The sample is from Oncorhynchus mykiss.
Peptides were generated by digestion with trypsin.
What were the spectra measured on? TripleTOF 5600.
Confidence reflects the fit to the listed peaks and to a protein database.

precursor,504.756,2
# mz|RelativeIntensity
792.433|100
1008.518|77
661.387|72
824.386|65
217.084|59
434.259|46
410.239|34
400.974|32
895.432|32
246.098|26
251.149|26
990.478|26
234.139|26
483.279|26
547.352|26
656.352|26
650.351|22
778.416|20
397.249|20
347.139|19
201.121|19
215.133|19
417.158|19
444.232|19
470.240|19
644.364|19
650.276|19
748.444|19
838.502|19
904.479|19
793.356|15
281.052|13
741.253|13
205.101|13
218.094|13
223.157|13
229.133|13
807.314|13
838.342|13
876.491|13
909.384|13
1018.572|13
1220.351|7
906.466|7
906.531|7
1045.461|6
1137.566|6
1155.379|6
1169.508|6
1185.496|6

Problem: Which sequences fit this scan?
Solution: DTMNITVSK
Match confidence: 0.98
Other candidates: none

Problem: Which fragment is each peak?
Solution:
217.084	b2+
347.139	TMN internal
434.259	y4+
547.352	y5+
644.364	y6-NH3+
661.387	y6+
792.433	y7+